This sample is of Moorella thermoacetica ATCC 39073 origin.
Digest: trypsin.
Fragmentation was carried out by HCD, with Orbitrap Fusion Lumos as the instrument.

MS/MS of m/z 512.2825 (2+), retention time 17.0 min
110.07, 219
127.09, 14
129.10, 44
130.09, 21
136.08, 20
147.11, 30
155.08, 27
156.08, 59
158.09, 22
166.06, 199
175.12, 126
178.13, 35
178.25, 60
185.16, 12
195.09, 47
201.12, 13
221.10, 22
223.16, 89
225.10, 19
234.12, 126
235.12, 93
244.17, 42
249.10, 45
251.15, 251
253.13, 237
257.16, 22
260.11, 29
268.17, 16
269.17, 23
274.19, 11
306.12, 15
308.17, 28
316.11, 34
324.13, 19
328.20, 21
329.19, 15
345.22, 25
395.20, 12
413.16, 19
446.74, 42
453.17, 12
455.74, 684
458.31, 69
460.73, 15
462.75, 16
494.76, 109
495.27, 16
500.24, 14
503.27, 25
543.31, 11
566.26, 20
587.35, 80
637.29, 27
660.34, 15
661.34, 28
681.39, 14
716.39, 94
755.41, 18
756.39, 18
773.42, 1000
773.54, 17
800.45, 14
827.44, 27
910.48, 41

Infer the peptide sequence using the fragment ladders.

The precursor ion (m/z 512.2825, charge 2+) has a neutral mass of 1022.550 Da.

y ions read from the C-terminal end; the starting point is water plus a proton (19.018):
y1 175.12: +156.10 = R
y2 274.19: +99.07 = V
y3 345.22: +71.03 = A
y4 458.31: +113.09 = L/I
y5 587.35: +129.04 = E
y6 716.39: +129.04 = E
y7 773.42: +57.03 = G
y8 910.48: +137.06 = H
The whole peptide (MH+) lies 113.08 above the last y ion, matching L/I

Reading the b ions from the N-terminus, with a proton (1.007) as the start:
b2 251.15: +250.14 = possibly H + L/I (order not shown)
b3 308.17: +57.02 = G
b5 566.26: +258.09 = possibly E + E

The match is the peptide IHGEEIAVR. Its calculated mass is 1022.551 Da. The mass differences alone cannot distinguish L from I.

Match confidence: very high
Fragment matches: 110.07 is imm(H) | 158.09 is y1-NH3 | 175.12 is y1 | 195.09 is HG internal | 223.16 is a2 | 251.15 is b2 | 257.16 is y2-NH3 | 274.19 is y2 | 306.12 is HGE-H2O internal | 308.17 is b3 | 316.11 is GEE internal | 324.13 is HGE internal | 328.20 is y3-NH3 | 345.22 is y3 | 446.74 is y8-H2O^2+ | 453.17 is HGEE internal | 455.74 is y8^2+ | 458.31 is y4 | 503.27 is p-H2O^2+ | 566.26 is b5 | 587.35 is y5 | 716.39 is y6 | 755.41 is y7-H2O | 756.39 is y7-NH3 | 773.42 is y7 | 910.48 is y8